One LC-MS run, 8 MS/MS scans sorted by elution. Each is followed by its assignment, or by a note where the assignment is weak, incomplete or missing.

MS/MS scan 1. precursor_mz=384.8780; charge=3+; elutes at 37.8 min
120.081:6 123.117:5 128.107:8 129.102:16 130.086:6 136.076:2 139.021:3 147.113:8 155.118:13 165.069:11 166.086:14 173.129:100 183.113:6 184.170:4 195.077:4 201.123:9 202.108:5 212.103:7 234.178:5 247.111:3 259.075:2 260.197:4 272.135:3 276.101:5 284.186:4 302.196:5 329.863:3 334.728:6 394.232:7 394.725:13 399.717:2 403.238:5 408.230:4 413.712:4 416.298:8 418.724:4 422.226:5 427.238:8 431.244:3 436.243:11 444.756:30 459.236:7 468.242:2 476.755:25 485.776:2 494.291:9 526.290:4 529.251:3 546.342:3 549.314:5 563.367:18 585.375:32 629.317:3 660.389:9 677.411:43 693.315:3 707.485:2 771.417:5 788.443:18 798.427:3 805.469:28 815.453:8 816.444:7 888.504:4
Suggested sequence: TVM[Oxidation]QNFRLK [99%]
Order not fixed by the main ion series: none
Annotated peaks: immonium F (120.081), y1-H2O (129.102), y1-NH3 (130.086), y1 (147.113), a2 (173.129), b2-H2O (183.113), b2 (201.123), int VM[Oxidation] (247.111), y2 (260.197), int M[Oxidation]Q (276.101), y6-NH3^2+ (394.725), y6^2+ (403.238), y3 (416.298), y7-CH4SO^2+ (444.756), y7-NH3^2+ (468.242), y7^2+ (476.755), y8-CH4SO^2+ (494.291), y8^2+ (526.290), y4-NH3 (546.342), y4 (563.367), y5-NH3 (660.389), y5 (677.411), y6-NH3 (788.443), y6 (805.469), y7-CH4SO (888.504)

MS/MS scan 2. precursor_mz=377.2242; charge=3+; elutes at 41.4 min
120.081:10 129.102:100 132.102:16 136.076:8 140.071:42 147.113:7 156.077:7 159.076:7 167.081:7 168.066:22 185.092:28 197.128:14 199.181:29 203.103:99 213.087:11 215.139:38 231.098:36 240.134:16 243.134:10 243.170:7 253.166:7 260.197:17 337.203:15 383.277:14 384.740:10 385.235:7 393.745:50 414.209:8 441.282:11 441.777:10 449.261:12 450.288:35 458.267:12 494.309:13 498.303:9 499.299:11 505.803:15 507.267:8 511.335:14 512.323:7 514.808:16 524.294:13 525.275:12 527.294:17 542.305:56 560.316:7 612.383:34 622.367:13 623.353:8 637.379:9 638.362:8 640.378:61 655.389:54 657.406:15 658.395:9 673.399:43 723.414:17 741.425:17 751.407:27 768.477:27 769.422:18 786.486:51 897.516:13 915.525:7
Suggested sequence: TELIRQEKL [65%] / TLELKERQI [30%]
Annotated peaks (top candidate): y1 (132.102), a2 (203.103), b2-H2O (213.087), int EL-CO (215.139), b2 (231.098), int EL (243.134), y2-NH3 (243.170), y2 (260.197), y5^2+ (337.203), int LIR (383.277), y6-H2O^2+ (384.740), y6-NH3^2+ (385.235), y6^2+ (393.745), int RQE (414.209), y7-H2O^2+ (441.282), y7-NH3^2+ (441.777), y7^2+ (450.288), y8-H2O^2+ (505.803), int LIRQ (511.335), int ELIR (512.323), y8^2+ (514.808), int IRQE (527.294), int RQEK (542.305), y5-H2O (655.389), y5 (673.399), b6-H2O (723.414), b6 (741.425), y6-H2O (768.477), y6 (786.486)

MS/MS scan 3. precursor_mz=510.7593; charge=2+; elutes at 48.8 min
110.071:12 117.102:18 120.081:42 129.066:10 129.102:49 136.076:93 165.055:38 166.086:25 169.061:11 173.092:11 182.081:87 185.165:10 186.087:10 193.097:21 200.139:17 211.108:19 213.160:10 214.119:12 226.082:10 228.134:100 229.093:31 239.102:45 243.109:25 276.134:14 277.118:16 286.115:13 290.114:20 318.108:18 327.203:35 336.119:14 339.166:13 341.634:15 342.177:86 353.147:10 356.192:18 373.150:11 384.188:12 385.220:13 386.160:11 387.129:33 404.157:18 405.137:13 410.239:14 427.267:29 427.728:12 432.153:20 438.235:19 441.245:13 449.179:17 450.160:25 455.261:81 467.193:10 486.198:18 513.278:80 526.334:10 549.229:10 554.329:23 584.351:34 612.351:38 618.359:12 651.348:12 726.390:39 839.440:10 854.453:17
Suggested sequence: VQNLVNNGY [99%]
Order not fixed by the main ion series: V1-Q2
Annotated peaks: immonium Y (136.076), y1 (182.081), int LV-CO (185.165), a2 (200.139), b2-NH3 (211.108), int LV (213.160), int VN (214.119), b2 (228.134), int NN (229.093), y2 (239.102), int QN (243.109), int NNG (286.115), int NLV (327.203), y3-NH3 (336.119), b3 (342.177), y3 (353.147), int QNL (356.192), a4 (427.267), b4-NH3 (438.235), int NLVN (441.245), y4-H2O (449.179), y4-NH3 (450.160), b4 (455.261), y4 (467.193), a5 (526.334), y5-NH3 (549.229), b5 (554.329), b6-NH3 (651.348), b8 (839.440)

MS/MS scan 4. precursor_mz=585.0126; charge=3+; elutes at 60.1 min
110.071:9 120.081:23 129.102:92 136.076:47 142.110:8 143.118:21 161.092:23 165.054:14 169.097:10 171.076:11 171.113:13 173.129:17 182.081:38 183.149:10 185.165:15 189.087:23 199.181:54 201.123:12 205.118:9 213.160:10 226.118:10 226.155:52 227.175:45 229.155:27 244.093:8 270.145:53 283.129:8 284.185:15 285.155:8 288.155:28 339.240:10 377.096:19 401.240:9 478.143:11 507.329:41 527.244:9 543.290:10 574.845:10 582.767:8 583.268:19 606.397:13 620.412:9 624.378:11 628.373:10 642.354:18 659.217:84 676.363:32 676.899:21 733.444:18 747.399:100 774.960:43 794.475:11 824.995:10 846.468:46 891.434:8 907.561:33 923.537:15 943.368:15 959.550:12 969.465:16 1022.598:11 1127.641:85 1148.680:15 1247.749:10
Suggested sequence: TSVLPKPALVASRVEVS [99%]
Order not fixed by the main ion series: T1-S2, P7-A8, S12-E15, V16-S17
Annotated peaks: a2 (161.092), b2-H2O (171.076), b2 (189.087), y2 (205.118), b3-H2O (270.145), b3 (288.155), int LPK (339.240), b4 (401.240), int PKPAL (507.329), int PKPALV (606.397), y12^2+ (628.373), y6 (676.363), y13^2+ (676.899), y14^2+ (733.444), y7 (747.399), b15^2+ (774.960), b8 (794.475), y8 (846.468), b9 (907.561), y9 (959.550), y11 (1127.641)

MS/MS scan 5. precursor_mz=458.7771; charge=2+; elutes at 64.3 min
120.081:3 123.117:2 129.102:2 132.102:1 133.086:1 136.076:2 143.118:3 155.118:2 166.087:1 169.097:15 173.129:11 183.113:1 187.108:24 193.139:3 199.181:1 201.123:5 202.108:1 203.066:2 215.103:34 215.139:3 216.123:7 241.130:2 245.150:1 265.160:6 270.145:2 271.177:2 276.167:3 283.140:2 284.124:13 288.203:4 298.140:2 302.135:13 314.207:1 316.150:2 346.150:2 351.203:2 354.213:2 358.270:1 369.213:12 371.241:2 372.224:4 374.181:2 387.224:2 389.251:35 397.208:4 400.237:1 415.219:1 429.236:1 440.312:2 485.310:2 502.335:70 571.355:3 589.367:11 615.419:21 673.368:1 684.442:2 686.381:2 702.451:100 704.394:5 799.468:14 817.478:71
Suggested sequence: VDSLITRL [99%]
Order not fixed by the main ion series: none
Annotated peaks: y1 (132.102), int SL-CO (173.129), int SL-H2O (183.113), a2 (187.108), int SL (201.123), int DS (203.066), b2 (215.103), int IT (215.139), y2-NH3 (271.177), b3-H2O (284.124), y2 (288.203), int DSL-H2O (298.140), b3 (302.135), int SLI (314.207), int DSL (316.150), y3-H2O (371.241), y3-NH3 (372.224), a4 (387.224), y3 (389.251), b4-H2O (397.208), y7-H2O^2+ (400.237), b4 (415.219), int DSLI (429.236), y4-NH3 (485.310), y4 (502.335), y5 (615.419), y6-H2O (684.442), y6 (702.451), y7-H2O (799.468), y7 (817.478)

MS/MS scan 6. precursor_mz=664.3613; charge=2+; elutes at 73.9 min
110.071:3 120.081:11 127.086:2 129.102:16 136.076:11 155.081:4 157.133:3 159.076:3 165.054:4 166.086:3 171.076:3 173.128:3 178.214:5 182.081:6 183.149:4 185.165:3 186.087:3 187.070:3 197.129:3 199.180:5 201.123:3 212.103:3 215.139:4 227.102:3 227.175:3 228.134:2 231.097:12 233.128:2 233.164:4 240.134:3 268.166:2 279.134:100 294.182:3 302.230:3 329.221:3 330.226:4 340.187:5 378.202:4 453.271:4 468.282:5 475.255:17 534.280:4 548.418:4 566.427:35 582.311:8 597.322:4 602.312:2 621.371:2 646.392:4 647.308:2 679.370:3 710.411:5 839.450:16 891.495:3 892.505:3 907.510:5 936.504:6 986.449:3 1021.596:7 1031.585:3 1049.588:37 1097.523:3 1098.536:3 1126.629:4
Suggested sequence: KEPELLEPIPY [98%]
Order not fixed by the main ion series: K1-L5
Annotated peaks: immonium Y (136.076), y1 (182.081), int LL-CO (199.180), int EP (227.102), int LL (227.175), b2-H2O (240.134), y2 (279.134), int PEL (340.187), int PELL (453.271), int PELLE (582.311), b5 (597.322), int PELLEP (679.370), b6 (710.411), b7 (839.450), b8 (936.504), a9 (1021.596), b9-H2O (1031.585), b9 (1049.588)

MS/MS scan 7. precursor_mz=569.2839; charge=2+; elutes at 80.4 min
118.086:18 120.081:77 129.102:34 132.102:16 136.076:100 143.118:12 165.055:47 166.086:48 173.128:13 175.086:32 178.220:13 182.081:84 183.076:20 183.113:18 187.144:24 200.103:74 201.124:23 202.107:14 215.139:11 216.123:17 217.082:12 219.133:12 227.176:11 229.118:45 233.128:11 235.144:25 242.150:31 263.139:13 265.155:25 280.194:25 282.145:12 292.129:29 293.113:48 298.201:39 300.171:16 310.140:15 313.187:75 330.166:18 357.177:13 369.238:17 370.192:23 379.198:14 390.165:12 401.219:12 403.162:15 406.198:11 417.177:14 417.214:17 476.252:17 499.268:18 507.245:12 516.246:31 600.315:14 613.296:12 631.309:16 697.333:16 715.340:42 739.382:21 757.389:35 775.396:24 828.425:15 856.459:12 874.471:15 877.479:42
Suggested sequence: AQLWTDLQY [99%]
Order not fixed by the main ion series: A1-Q2
Annotated peaks: immonium Y (136.076), y1 (182.081), b2-NH3 (183.076), b2 (200.103), y2-H2O (292.129), y2-NH3 (293.113), y2 (310.140), b3 (313.187), int TDL (330.166), int DLQ (357.177), int LWT (401.219), int WTD (403.162), y3-NH3 (406.198), b4 (499.268), int LWTD (516.246), b5 (600.315), b6-H2O (697.333), b6 (715.340), b7 (828.425)

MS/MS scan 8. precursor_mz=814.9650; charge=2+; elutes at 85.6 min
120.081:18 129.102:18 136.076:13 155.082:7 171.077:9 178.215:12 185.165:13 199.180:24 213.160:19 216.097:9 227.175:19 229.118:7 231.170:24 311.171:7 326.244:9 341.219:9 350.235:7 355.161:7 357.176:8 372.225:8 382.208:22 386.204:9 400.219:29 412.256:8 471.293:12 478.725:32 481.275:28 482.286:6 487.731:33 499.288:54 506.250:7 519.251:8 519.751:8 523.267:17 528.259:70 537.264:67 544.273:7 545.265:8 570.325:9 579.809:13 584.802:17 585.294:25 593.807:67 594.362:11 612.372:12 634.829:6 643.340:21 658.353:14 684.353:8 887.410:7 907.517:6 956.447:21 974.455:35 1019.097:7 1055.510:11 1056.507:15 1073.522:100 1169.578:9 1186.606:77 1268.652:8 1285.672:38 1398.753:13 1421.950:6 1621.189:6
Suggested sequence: SGASGGKIDNSVLVLIV [99%]
Order not fixed by the main ion series: S1-A3, S4-K7, D9-S11, I16-V17
Annotated peaks: int LI-CO (199.180), y2-H2O (213.160), b3 (216.097), int LI (227.175), int ID (229.118), y2 (231.170), y3-H2O (326.244), b11-H2O^2+ (478.725), b11^2+ (487.731), b12-H2O^2+ (528.259), b12^2+ (537.264), b7 (545.265), b13-H2O^2+ (584.802), b13-NH3^2+ (585.294), b13^2+ (593.807), b14-NH3^2+ (634.829), b14^2+ (643.340), b8 (658.353), b11-H2O (956.447), b11 (974.455), b12-H2O (1055.510), b12-H2O 13C (1056.507), b12 (1073.522), b13-NH3 (1169.578), b13 (1186.606), b14-NH3 (1268.652), b14 (1285.672), b15 (1398.753)

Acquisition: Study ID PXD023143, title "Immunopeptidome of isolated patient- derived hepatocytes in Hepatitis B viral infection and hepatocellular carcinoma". The sample comes from Homo sapiens. Sample conditions: extract: HLA-I bound peptides (immunoprecipitation). Digestion protocol: none (no protease). The spectra come from Orbitrap Fusion Lumos, and fragmentation was by HCD.